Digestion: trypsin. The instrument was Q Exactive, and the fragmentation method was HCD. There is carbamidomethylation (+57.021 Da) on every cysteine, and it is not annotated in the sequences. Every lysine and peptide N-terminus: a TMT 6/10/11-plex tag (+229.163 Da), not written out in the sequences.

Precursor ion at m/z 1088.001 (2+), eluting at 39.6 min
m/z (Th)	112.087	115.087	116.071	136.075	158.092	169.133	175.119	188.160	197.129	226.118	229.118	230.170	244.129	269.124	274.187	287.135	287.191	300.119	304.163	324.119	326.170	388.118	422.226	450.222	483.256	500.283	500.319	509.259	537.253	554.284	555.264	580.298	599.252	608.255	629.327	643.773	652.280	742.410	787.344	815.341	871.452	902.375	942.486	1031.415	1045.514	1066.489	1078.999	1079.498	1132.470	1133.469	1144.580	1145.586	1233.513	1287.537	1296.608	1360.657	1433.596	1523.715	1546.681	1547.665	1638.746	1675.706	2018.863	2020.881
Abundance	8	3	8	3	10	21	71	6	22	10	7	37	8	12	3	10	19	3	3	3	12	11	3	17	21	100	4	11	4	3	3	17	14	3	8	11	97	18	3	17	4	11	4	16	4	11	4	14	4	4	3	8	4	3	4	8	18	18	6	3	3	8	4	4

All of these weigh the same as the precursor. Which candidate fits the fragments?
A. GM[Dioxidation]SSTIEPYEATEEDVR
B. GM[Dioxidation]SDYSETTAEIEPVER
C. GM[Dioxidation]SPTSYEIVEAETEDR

GM[Dioxidation]SDYSETTAEIEPVER, candidate B. The counts of b and y ions that match are 6 for A, 23 for B and 5 for C.

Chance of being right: 0.90
Assigned peaks: {"Imm-R-NH3": 112.087, "Imm-Y": 136.075, "y1-NH3": 158.092, "internal-PV-CO": 169.133, "y1": 175.119, "internal-PV": 197.129, "internal-VE": 229.118, "whole tag": 230.170, "y2-NH3": 287.135, "b1": 287.191, "y2": 304.163, "internal-EPV": 326.170, "a2": 422.226, "b2": 450.222, "y4-NH3": 483.256, "y4": 500.283, "a3": 509.259, "b3": 537.253, "y5": 629.327, "b4": 652.280, "y6": 742.410, "a5": 787.344, "b5": 815.341, "y7": 871.452, "b6": 902.375, "y8": 942.486, "b7": 1031.415, "prec-H2O++": 1078.999, "prec-NH3++": 1079.498, "b8": 1132.470, "b8 M+1": 1133.469, "y10": 1144.580, "b9": 1233.513, "y12": 1360.657, "b11": 1433.596, "y13": 1523.715, "b12": 1546.681, "y14": 1638.746, "b13": 1675.706}